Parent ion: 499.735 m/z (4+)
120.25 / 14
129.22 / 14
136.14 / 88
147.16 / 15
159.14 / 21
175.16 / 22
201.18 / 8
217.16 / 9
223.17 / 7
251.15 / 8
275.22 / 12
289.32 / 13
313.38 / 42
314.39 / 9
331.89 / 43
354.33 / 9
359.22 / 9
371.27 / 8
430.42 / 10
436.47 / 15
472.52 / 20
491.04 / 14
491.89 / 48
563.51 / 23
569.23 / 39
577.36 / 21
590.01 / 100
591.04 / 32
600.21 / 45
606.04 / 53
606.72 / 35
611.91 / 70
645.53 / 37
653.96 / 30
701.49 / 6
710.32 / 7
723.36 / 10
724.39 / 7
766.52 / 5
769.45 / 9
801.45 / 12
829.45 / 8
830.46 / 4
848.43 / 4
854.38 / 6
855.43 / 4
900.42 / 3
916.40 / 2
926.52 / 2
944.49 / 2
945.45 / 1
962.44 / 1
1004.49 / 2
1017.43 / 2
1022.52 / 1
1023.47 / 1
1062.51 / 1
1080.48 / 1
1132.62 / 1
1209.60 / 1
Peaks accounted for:
- 590.01: y9++
- 136.14: immonium Y
- 611.91: y14+++
- 313.38: y4++ or y2-H2O
- 569.23: y13+++
- 653.96: y10++
- 563.51: b9++
- 175.16: y1
- 577.36: b4
- 436.47: y10+++ or y6++
- 289.32: b4++
- 275.22: b2-NH3
- 801.45: b6-NH3
- 723.36: y5-NH3
- 710.32: y11++
- 854.38: y6-NH3
- 701.49: y11-H2O++
- 855.43: y6-NH3 iso1
- 944.49: b8-H2O
- 1017.43: y7-NH3
- 962.44: b8
Best hit: YQREIQGSYMDMYRR, secure
Modifications: none
Molecular formula: C85H130N26O26S2
Calculated mass: 1994.9091 Da
Matched intensity: 50%
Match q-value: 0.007
Protein match: NEDD4-binding protein 3 (N4bp3, Q8C7U1)
Residues: 496-510

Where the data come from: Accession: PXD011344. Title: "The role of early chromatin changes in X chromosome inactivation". The sample was prepared from Mus musculus. Conditions of this sample: strain: TX1072 female embryonic stem cell line or derived clone; material: embryonic stem cell nuclear extract; extract: anti-FLAG immunoprecipitation, on-bead digest. The digest was prepared with trypsin. Instrument: Orbitrap Fusion, HCD. Low-resolution MS/MS; allow 0.5 m/z on fragment masses.